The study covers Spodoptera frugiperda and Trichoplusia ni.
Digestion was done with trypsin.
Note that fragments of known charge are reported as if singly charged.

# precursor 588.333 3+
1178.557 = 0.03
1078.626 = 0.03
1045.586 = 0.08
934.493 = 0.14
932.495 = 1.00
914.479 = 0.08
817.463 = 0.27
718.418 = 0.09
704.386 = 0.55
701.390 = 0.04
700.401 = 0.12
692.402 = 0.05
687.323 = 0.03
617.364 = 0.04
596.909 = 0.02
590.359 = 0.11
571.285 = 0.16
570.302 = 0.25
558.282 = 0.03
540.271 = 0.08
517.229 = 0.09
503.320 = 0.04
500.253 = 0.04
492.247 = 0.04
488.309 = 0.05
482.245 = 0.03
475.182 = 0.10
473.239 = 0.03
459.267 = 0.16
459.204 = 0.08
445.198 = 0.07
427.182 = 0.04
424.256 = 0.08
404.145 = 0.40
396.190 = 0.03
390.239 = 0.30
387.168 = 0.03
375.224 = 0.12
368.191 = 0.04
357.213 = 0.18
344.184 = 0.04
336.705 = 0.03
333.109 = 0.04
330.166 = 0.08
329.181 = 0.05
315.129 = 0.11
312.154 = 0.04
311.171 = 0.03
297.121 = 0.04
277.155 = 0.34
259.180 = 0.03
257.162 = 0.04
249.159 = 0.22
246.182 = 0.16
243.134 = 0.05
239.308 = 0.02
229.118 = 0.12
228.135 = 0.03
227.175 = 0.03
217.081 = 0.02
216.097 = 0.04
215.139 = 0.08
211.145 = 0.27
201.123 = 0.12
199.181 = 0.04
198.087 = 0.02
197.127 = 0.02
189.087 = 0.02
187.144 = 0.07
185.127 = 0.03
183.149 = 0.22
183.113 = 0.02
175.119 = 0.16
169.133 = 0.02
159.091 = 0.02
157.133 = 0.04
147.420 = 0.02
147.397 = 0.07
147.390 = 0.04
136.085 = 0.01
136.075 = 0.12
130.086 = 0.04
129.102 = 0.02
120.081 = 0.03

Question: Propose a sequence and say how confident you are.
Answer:
1) IYLLNTLDLDTIEVK	0.99

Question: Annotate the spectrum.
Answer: 129.102 (y1-H2O); 130.086 (y1-NH3); 136.075 (imm(Y)); 187.144 (internal-TL-CO); 189.087 (internal-DT-CO); 197.127 (internal-TL-H2O); 198.087 (internal-NT-H2O); 199.181 (internal-LL-CO); 201.123 (internal-LD-CO); 215.139 (internal-TL); 216.097 (internal-NT); 217.081 (internal-DT); 227.175 (internal-LL); 228.135 (internal-LN); 229.118 (internal-LD); 243.134 (internal-IE); 246.182 (y2); 249.159 (a2); 277.155 (b2); 311.171 (internal-LNT-H2O); 312.154 (internal-TLD-H2O); 329.181 (internal-LNT); 330.166 (internal-TLD); 344.184 (y6-NH3²⁺); 357.213 (y3-H2O); 375.224 (y3); 390.239 (b3); 488.309 (y4); 503.320 (b4); 617.364 (b5); 700.401 (b6-H2O); 701.390 (b6-NH3); 704.386 (y6); 718.418 (b6); 817.463 (y7); 914.479 (y8-H2O); 932.495 (y8); 1045.586 (y9)